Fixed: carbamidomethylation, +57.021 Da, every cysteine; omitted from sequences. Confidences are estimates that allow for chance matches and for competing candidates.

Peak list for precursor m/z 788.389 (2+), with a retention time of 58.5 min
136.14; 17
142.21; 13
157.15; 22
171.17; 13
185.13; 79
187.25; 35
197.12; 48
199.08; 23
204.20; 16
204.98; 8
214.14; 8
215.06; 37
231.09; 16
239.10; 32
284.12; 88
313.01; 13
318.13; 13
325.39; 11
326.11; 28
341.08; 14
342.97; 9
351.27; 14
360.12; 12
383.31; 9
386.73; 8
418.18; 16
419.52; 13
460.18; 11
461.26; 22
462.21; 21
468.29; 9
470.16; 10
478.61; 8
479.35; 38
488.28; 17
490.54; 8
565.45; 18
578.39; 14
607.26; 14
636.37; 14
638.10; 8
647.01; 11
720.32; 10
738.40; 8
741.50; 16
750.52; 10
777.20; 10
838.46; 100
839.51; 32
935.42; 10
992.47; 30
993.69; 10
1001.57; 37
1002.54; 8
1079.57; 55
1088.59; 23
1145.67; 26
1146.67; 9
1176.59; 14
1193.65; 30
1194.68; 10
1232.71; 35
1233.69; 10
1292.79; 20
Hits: {"ITESGSYPYVQFGK": "99%"}
PTMs: none; Calculated mass: 1574.7617 Da; Share of listed intensity explained: 46%; Bonds covered: 11 of 13; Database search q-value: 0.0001
Annotated peaks: imm. Y (136.14); a2 (187.25); b2-H2O (197.12); y2 (204.20); b2 (215.06); y3 (351.27); y4-H2O (461.26); y4 (479.35); b5 (488.28); y5 (578.39); b7-H2O (720.32); b7 (738.40); y6 (741.50); y7 (838.46); y7 iso1 (839.51); y8 (1001.57); y8 iso1 (1002.54); b10-H2O (1079.57); y9 (1088.59); y10 (1145.67); y10 iso1 (1146.67); y11 (1232.71); y11 iso1 (1233.69)

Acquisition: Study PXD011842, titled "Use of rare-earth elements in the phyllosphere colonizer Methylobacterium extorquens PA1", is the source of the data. Sample: Methylorubrum extorquens PA1. Experimental condition: strain: PA1; material: bacterial cells; setting: in planta (Arabidopsis thaliana phyllosphere). The digestion used trypsin. MS instrument: Orbitrap Fusion | fragmentation: HCD. Low-resolution MS/MS; allow 0.5 m/z on fragment masses.